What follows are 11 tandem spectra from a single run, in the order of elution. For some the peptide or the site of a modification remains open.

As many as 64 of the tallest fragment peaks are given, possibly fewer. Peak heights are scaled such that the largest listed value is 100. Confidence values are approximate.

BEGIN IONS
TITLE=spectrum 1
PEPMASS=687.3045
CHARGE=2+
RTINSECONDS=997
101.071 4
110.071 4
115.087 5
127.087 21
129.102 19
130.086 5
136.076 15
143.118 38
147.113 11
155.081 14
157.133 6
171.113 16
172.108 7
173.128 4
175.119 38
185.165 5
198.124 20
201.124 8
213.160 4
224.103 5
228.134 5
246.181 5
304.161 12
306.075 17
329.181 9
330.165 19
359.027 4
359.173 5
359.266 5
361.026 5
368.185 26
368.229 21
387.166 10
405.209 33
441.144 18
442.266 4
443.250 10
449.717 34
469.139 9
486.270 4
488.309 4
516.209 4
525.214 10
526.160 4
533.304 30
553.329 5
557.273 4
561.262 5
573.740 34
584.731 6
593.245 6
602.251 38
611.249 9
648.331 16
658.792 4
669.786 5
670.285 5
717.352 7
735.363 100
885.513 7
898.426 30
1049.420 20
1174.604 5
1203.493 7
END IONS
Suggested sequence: GIGPC[+47.9847]YSDKTER
Est. probability: 0.90
Runners-up: none
Mods: trioxidation on C5; Precursor mass error: +1.1 ppm; Share of listed intensity explained: 67%; Bond coverage: 11 of 11; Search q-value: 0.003; Protein's organism: Acetivibrio thermocellus; Neutral mass: 1372.594 Da; Residues the ladder does not order: none
Marked peaks:
ion	m/z
y6+	735.36
a2+	143.12
y10++	602.25
y1+	175.12
y7++	449.72
y9++	573.74
y3+	405.21
y4+	533.30
y7+	898.43
y6++	368.19
GP-CO internal	127.09
y8+	1049.42
GPC[+47.9847] internal	306.08
b2+	171.11
y5+	648.33
Y immonium	136.08
GP internal	155.08
y2+	304.16
y8++	525.21
GPC[+47.9847]Y internal	469.14
y10+	1203.49
y6-H2O+	717.35
y10-H2O++	593.25
b3+	228.13
y8-H2O++	516.21
y11++	658.79

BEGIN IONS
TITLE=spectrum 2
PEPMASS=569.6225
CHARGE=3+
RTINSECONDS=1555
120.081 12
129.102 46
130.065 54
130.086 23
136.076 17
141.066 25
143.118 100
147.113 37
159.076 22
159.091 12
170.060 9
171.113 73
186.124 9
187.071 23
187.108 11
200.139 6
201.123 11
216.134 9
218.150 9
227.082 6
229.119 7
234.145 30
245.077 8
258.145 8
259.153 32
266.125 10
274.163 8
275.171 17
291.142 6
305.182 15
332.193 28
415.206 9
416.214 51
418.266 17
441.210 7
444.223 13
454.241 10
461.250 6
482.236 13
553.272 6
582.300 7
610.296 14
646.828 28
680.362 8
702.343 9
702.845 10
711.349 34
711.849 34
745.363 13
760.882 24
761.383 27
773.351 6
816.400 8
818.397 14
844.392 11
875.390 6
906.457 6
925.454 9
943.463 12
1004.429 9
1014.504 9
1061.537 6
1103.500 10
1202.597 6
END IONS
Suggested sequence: unknown
Neutral mass: 1705.846 Da

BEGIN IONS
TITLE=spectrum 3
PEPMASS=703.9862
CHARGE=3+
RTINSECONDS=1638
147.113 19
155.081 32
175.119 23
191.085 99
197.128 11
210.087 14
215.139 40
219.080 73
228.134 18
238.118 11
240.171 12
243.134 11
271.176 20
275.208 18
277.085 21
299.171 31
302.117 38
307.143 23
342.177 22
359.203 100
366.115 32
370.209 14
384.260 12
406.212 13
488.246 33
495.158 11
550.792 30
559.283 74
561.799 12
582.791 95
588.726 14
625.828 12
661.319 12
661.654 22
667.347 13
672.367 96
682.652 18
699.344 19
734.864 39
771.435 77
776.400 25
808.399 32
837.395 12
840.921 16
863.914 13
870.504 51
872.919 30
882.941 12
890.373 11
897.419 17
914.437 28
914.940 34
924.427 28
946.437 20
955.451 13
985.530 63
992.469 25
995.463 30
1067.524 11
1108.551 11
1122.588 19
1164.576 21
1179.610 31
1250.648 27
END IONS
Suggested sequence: MAM[+31.9898]EFAM[+15.9949]AGHDVVLAEPSR
Est. probability: 0.50
Runners-up: M[+31.9898]AMEFAM[+15.9949]AGHDVVLAEPSR 0.35
Protein's organism: Methanothermobacter thermautotrophicus; Neutral mass: 2108.937 Da
Marked peaks, taking the likeliest candidate:
ion	m/z
y3+	359.20
AM[+15.9949]-CO internal	191.09
y6+	672.37
y7+	771.44
y5+	559.28
AM[+15.9949] internal	219.08
y9+	985.53
y8+	870.50
y14++	734.86
y4+	488.25
b3+	366.12
y15++	808.40
y11+	1179.61
y16++	872.92
y12+	1250.65
y15-CH4SO++	776.40
y1+	175.12
y3-NH3+	342.18
y10+	1122.59
y13++	699.34
precursor-CH4SO+++	682.65
y16-CH4SO++	840.92
y13-CH4SO++	667.35
y16-H2O++	863.91
y10++	561.80
y12++	625.83
b4+	495.16

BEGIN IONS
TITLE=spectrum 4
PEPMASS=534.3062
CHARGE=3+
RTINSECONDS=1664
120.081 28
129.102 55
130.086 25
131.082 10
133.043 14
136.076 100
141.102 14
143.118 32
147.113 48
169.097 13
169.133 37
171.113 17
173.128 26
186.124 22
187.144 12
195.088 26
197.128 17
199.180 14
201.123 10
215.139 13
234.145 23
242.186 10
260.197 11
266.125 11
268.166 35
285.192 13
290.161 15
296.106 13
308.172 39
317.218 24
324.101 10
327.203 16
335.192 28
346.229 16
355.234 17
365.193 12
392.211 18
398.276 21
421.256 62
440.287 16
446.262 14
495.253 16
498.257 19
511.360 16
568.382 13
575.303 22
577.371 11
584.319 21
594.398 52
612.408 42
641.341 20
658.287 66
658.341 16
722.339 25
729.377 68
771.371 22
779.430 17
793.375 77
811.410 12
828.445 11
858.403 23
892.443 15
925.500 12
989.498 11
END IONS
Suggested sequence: [+57.0215]-VKLITPVAM[+15.9949]EEGLK
Est. probability: 0.40
Runners-up: VK[+57.0215]LITPVAM[+15.9949]EEGLK 0.30
Neutral mass: 1599.897 Da
Marked peaks, taking the likeliest candidate:
ion	m/z
y7+	793.38
y7-CH4SO+	729.38
a1+	129.10
b5-H2O+	594.40
y1+	147.11
b5+	612.41
b2-NH3+	268.17
y6+	722.34
y1-NH3+	130.09
y3+	317.22
y5+	575.30
b3+	398.28
b6++	355.23
b6-H2O++	346.23
y9++	495.25
y6-CH4SO+	658.34
b8++	440.29
b4+	511.36
y8+	892.44
y4+	446.26
b2+	285.19
y9-CH4SO+	925.50
y8-CH4SO+	828.45
y9+	989.50
y2+	260.20
y2-H2O+	242.19

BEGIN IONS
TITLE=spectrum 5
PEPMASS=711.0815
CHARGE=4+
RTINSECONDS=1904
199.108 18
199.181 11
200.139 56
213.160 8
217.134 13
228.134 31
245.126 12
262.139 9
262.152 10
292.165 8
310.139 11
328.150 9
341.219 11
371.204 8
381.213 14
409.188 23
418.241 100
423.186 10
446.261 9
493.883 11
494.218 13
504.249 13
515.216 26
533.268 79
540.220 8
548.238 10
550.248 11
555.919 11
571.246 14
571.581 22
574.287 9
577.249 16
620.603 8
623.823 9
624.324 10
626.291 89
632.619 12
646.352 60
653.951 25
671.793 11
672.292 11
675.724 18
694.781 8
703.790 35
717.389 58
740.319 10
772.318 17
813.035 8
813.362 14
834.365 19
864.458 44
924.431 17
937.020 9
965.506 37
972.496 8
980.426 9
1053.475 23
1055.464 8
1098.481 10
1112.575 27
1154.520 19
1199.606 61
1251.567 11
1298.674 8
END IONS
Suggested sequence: KLM[+15.9949]DMGHMSPMEHVSFTFAIDGVSR as its M+2 isotope
Est. probability: 0.50
Runners-up: KLMDMGHM[+15.9949]SPMEHVSFTFAIDGVSR as its M+2 isotope 0.20; KLMDMGHMSPM[+15.9949]EHVSFTFAIDGVSR as its M+2 isotope 0.15
Protein's organism: Tepidanaerobacter acetatoxydans; Neutral mass: 2840.297 Da (M+2 peak)
Marked peaks, taking the likeliest candidate:
ion	m/z
y4+	418.24
y5+	533.27
y11+	1199.61
y6+	646.35
y7+	717.39
y8+	864.46
y9+	965.51
y10+	1112.58
b9-H2O++	515.22
b4+	504.25
y2-NH3+	245.13
y2+	262.15
y12+	1298.67

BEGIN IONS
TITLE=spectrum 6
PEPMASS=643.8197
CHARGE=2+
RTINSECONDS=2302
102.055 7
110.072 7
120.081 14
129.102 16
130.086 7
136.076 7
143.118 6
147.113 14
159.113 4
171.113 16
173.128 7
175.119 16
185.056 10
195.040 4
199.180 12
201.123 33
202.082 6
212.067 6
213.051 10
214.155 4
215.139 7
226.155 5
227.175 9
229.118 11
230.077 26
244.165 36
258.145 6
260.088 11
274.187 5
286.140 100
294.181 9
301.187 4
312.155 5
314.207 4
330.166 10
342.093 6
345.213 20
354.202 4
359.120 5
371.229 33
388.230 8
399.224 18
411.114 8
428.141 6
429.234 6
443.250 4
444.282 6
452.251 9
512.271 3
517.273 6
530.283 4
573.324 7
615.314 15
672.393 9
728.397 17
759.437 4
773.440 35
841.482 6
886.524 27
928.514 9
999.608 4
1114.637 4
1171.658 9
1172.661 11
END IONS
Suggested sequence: DNQ[+0.9840]SIIYGTFK
Est. probability: 0.99
Runners-up: none
Mods: deamidation on Q3; Precursor mass error: +4.5 ppm; Share of listed intensity explained: 28%; Bond coverage: 8 of 10; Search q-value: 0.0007; Protein's organism: Acetivibrio thermocellus; Neutral mass: 1285.625 Da; Residues the ladder does not order: D1-N2, G8-T9
Marked peaks:
ion	m/z
b2+	230.08
y6+	728.40
y1-H2O+	129.10
y5+	615.31
F immonium	120.08
y1+	147.11
b2-NH3+	213.05
Q[+0.9840]SI internal	330.17
y4+	452.25
y8+	928.51
y2+	294.18
Y immonium	136.08
y1-NH3+	130.09
a2+	202.08
b4-H2O+	428.14
y7+	841.48
b2-H2O+	212.07
b3-NH3+	342.09
b3+	359.12
Q[+0.9840]SI-H2O internal	312.16
Q[+0.9840]SII internal	443.25
SII internal	314.21

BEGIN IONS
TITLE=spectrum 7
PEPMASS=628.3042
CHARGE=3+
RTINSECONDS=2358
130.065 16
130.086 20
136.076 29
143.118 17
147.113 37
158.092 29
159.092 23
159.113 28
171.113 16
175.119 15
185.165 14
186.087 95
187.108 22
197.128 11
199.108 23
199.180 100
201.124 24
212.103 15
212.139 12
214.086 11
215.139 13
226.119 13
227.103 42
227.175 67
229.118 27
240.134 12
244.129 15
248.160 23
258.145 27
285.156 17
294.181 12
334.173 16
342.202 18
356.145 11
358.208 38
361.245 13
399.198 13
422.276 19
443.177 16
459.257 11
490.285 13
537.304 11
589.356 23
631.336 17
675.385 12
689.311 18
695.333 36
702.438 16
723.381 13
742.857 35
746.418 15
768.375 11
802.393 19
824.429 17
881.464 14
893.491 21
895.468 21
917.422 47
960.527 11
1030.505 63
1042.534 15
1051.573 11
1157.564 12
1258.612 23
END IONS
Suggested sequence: [+57.0215]-AGVNPETDFATWDKFK
Est. probability: 0.75
Runners-up: none
Neutral mass: 1881.891 Da
Marked peaks:
ion	m/z
b2+	186.09
y1+	147.11
y12++	742.86
a2+	158.09
y10+	1258.61
W immonium	159.09
y7+	895.47
y1-NH3+	130.09
y3+	422.28
b3+	285.16
y6+	824.43
PETD internal	443.18
y8+	1042.53
y5+	723.38
b4+	399.20
y9+	1157.56
y2+	294.18
y4+	537.30

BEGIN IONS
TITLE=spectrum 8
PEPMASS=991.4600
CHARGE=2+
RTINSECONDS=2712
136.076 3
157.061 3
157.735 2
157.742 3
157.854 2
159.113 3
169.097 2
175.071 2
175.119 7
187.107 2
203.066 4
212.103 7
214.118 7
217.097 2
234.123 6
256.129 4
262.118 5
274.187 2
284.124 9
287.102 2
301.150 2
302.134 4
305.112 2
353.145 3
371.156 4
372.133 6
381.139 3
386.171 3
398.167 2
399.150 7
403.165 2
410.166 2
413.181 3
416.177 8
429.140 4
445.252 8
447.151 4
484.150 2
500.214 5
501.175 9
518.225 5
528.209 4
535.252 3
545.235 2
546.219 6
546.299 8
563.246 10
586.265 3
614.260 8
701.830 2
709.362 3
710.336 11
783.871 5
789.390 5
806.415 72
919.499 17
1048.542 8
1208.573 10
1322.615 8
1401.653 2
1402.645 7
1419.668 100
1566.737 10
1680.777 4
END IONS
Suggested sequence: N[+0.9840]SVNFPNC[+57.0215]ELPYTGNVR
Est. probability: 0.95
Runners-up: none
Mods: deamidation on N1 and carbamidomethylation on C8; Precursor mass error: +2.8 ppm; Share of listed intensity explained: 88%; Bond coverage: 14 of 16; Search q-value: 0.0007; Protein's organism: Acetivibrio thermocellus; Neutral mass: 1980.905 Da; Residues the ladder does not order: N1-S2, G14-N15
Marked peaks:
ion	m/z
y12+	1419.67
y7+	806.42
y8+	919.50
y12++	710.34
b5+	563.25
y13+	1566.74
y10+	1208.57
PNC[+57.0215]E internal	501.18
b3-H2O+	284.12
y11+	1322.62
b4+	416.18
y4+	445.25
y9+	1048.54
y5+	546.30
PNC[+57.0215]EL internal	614.26
b4-NH3+	399.15
VN internal	214.12
y1+	175.12
PN internal	212.10
y12-NH3+	1402.65
NF-CO internal	234.12
b5-NH3+	546.22
PNC[+57.0215] internal	372.13
NF internal	262.12
C[+57.0215]ELP internal	500.21
y7-NH3+	789.39
y13++	783.87
b2+	203.07
b3+	302.13
y14+	1680.78
y6+	709.36
Y immonium	136.08
SV-CO internal	159.11
a5+	535.25
b5-H2O+	545.24
C[+57.0215]EL internal	403.17
y2+	274.19
y12-H2O+	1401.65
a2+	175.07
SV-H2O internal	169.10
b4-H2O+	398.17
SV internal	187.11
SVN internal	301.15
y12-NH3++	701.83

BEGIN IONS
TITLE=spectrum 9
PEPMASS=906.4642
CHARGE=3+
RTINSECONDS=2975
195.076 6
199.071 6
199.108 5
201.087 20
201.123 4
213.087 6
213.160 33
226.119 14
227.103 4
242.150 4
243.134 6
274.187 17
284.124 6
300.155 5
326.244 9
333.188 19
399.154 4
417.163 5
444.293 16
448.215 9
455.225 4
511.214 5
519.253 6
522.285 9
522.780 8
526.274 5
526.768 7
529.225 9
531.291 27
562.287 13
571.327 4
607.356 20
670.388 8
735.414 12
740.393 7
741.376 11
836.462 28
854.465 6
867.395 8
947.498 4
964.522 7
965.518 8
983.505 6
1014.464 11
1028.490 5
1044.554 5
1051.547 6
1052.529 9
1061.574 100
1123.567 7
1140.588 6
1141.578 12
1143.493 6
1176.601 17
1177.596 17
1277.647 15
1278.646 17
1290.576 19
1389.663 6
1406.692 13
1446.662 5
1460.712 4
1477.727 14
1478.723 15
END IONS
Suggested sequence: IVLQGN[+0.9840]DIESAVAETDPQTQYGIVR
Est. probability: 0.45
Runners-up: IVLQ[+0.9840]GNDIESAVAETDPQTQYGIVR 0.45
Protein's organism: Acetivibrio thermocellus; Neutral mass: 2716.371 Da
Marked peaks, taking the likeliest candidate:
ion	m/z
y9+	1061.57
b2+	213.16
y7+	836.46
y9++	531.29
y5+	607.36
AE internal	201.09
y10+ isotope	1177.60
y11+ isotope	1278.65
y10+	1176.60
y2+	274.19
y4+	444.29
y13+ isotope	1478.72
y11+	1277.65
y13+	1477.73
PQ internal	226.12
y12+	1406.69
y6+	735.41
b11+	1141.58
b7+	741.38
b10-H2O+	1052.53
b3+	326.24
y9-H2O++	522.29
y9-NH3++	522.78
y8+ isotope	965.52
b11-H2O+	1123.57
y8+	964.52
IE internal	243.13
y12-NH3+	1389.66
b8+	854.47
DP internal	213.09
b9+	983.51
y9-NH3+	1044.55
VAE internal	300.16
AETD internal	417.16
y13-NH3+	1460.71
LQ internal	242.15
y8-NH3+	947.50
PQTQ internal	455.23

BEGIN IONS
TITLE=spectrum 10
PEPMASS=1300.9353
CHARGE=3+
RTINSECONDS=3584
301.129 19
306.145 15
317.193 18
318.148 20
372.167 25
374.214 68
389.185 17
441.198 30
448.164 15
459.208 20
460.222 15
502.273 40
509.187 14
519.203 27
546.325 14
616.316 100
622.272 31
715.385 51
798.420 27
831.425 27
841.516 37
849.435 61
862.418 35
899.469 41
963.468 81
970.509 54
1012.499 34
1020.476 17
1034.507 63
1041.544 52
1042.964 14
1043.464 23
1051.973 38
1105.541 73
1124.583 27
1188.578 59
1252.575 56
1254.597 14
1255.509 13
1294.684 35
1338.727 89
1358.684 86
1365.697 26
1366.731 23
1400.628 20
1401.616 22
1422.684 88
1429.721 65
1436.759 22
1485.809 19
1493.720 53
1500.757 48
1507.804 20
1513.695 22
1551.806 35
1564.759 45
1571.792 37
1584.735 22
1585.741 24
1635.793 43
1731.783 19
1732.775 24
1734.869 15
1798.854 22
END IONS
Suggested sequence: ELTDYKVYGTDDLAM[+15.9949]WNAYAAAGLMAATM[+31.9898]VNQGAAR
Est. probability: 0.55
Runners-up: ELTDYKVYGTDDLAM[+15.9949]WNAYAAAGLM[+31.9898]AATMVNQGAAR 0.35
Protein's organism: Methanothermobacter thermautotrophicus; Neutral mass: 3899.784 Da
Marked peaks, taking the likeliest candidate:
ion	m/z
y6+	616.32
y14+	1422.68
y4+	374.21
b7+	849.44
y12+	1252.58
y15+	1493.72
y7+	715.39
y16+	1564.76
y17+	1635.79
y5+	502.27
b18++	1051.97
b8+	1012.50
b5+	622.27
b4-H2O+	441.20
AM[+15.9949]WN internal	519.20
b7-H2O+	831.43
WNA internal	372.17
b15+ isotope	1732.78
b14+ isotope	1585.74
b18-NH3++	1043.46
b14+	1584.74
y18+	1798.85
b13+	1513.70
b4+	459.21
b12+	1400.63
b15+	1731.78
WN internal	301.13
y3+	317.19
M[+15.9949]WN internal	448.16
AYA internal	306.15
b18-H2O++	1042.96

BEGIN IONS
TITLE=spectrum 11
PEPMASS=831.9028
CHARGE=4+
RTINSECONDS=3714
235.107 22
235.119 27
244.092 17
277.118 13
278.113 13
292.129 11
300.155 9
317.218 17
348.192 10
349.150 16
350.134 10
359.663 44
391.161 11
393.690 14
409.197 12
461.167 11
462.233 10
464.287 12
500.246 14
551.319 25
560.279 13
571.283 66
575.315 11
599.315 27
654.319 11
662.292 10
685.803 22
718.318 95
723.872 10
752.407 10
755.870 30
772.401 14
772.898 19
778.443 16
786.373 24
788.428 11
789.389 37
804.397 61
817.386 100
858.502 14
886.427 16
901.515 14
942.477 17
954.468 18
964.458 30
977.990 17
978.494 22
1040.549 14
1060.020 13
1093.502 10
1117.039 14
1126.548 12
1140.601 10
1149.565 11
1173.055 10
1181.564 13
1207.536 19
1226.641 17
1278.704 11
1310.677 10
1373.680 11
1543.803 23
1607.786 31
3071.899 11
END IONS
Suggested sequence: DRDIAM[+15.9949]VFQ[+0.9840]NYALYPHMTVFDNMAFGLK
Est. probability: 0.75
Runners-up: DRDIAM[+15.9949]VFQN[+0.9840]YALYPHMTVFDNMAFGLK 0.10
Protein's organism: Thermoclostridium stercorarium; Neutral mass: 3323.582 Da
Marked peaks, taking the likeliest candidate:
ion	m/z
b7+	817.39
b6+	718.32
b5+	571.28
y14++	804.40
b6++	359.66
a7+	789.39
y14+	1607.79
b8+	964.46
y13++	755.87
PH internal	235.12
y17++ isotope	978.49
b11++	685.80
YA internal	235.11
b10+	1207.54
Q[+0.9840]N internal	244.09
y3+	317.22
y16++	942.48
y17++	977.99
NYA internal	349.15
b4+	500.25
FQ[+0.9840] internal	277.12
NY internal	278.11
b7++	409.20
y4+	464.29
b6-CH4SO+	654.32
y12+	1373.68
FQ[+0.9840]N internal	391.16
b9+	1093.50
NYAL internal	462.23
YAL internal	348.19
DIA internal	300.16

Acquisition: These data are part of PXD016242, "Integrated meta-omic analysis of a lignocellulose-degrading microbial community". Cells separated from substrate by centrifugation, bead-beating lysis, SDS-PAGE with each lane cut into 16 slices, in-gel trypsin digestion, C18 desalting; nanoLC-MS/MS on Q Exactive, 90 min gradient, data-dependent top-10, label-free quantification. The sample: organism: SEM1b microbial consortium (Ruminiclostridium thermocellum, Coprothermobacter proteolyticus, Methanothermobacter thermautotrophicus and others); material: cells from culture; medium: spruce cellulose medium; time: 23 h. Digestion of the proteins employed trypsin. Instrument used: Q Exactive. Fragmentation used: HCD.